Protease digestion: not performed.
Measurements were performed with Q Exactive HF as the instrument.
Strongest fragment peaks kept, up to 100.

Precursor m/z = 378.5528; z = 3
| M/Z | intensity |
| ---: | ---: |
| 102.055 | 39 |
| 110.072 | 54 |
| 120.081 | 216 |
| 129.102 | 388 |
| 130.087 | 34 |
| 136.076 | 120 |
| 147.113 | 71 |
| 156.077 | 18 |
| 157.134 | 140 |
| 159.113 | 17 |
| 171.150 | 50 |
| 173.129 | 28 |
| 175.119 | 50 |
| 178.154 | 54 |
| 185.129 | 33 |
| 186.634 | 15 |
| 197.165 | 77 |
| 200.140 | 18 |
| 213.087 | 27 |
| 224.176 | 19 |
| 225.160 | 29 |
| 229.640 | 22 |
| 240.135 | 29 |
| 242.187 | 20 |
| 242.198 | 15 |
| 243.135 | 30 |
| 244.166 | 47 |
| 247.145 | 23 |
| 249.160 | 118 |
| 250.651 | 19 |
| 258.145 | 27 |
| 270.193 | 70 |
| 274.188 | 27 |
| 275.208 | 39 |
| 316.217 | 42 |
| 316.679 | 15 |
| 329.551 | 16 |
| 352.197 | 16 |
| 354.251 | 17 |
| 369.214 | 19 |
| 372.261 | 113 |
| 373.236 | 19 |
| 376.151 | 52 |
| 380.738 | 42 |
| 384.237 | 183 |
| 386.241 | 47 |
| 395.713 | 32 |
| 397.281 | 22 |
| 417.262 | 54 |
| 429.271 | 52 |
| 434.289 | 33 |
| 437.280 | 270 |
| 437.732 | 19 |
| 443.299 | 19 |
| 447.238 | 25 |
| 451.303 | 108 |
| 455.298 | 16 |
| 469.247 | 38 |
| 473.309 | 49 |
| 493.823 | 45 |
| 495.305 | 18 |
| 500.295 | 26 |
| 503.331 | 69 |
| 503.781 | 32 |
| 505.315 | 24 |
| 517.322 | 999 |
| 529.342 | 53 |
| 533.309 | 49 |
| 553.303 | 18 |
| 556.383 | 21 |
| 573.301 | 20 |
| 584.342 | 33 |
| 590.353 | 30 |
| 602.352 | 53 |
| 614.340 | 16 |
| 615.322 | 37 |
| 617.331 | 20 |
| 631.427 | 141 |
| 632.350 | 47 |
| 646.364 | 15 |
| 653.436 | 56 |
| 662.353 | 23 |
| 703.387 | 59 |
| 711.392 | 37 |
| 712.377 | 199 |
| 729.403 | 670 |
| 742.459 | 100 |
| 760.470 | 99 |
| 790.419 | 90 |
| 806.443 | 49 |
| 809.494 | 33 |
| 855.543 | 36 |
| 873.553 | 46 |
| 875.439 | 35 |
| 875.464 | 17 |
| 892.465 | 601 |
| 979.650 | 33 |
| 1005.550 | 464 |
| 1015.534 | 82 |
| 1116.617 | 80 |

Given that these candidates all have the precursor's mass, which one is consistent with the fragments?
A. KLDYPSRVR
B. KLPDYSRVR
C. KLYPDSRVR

Selected: C, KLYPDSRVR. In terms of matched b and y ions, the counts are 7 for A, 7 for B and 10 for C.

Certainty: 99%
Peaks accounted for:
175.12  y1
274.19  y2
517.32  y4
632.35  y5
316.68  y5(2+)
729.40  y6
892.47  y7
1005.55  y8
242.19  b2
617.33  b5
500.30  y4-NH3
250.65  y4-NH3(2+)
614.34  y5-H2O
615.32  y5-NH3
711.39  y6-H2O
712.38  y6-NH3
875.44  y7-NH3
437.73  y7-H2O(2+)
224.18  b2-H2O
225.16  b2-NH3
213.09  internal-PD
376.15  internal-YPD
136.08  imm Y